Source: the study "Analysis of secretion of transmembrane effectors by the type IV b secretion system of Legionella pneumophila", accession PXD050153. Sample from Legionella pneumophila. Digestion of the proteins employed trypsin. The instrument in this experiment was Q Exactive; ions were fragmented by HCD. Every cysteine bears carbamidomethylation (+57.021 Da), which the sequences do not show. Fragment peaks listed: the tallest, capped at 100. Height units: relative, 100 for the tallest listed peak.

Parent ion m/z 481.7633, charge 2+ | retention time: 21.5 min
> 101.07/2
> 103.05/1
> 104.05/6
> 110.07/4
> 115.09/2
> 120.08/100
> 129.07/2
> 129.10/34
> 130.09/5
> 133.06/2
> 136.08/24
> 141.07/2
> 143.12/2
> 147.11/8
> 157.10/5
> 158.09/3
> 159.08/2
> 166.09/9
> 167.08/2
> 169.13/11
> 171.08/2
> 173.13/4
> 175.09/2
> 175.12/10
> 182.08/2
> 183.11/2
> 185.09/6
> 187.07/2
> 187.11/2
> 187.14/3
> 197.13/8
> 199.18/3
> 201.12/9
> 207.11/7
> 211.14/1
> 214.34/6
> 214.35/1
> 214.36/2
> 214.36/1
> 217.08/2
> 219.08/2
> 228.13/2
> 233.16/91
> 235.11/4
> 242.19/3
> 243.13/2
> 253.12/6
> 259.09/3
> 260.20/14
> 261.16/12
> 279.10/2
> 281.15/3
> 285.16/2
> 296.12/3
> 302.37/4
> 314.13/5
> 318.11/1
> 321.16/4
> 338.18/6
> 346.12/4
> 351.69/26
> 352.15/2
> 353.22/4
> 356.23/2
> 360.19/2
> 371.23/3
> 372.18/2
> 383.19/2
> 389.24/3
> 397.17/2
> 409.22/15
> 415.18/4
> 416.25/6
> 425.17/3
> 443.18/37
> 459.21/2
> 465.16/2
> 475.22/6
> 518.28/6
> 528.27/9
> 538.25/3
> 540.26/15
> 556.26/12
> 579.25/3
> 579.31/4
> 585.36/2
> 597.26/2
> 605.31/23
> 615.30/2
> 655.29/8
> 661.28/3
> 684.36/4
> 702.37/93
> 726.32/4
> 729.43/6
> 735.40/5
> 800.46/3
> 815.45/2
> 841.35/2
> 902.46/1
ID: FLPSEEIK (prob. 0.99)
Modifications: none | Theoretical neutral mass: 961.5120 Da | Cleavages seen: 7 of 7 | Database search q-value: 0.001 | Precursor neutral mass: 961.512 Da | Peptide ends: one end was not made by the enzyme | Residues whose order the peaks leave open: none
Fragment matches: immonium F (120.08); y6 (702.37); a2 (233.16); internal-PSEE (443.18); y1-H2O (129.10); y6(2+) (351.69); y5 (605.31); y2 (260.20); internal-PSEEI (556.26); b2 (261.16); y1 (147.11); internal-PS (185.09); y4 (518.28); internal-PSE (314.13); internal-PS-CO (157.10); y1-NH3 (130.09); y6-H2O (684.36); internal-SEE (346.12); y3 (389.24); y2-H2O (242.19); y3-H2O (371.23); internal-PSE-H2O (296.12); internal-EE (259.09); internal-SE (217.08); y7 (815.45); internal-SEEI (459.21); internal-EEI (372.18); internal-EI (243.13); internal-PS-H2O (167.08); internal-LP (211.14)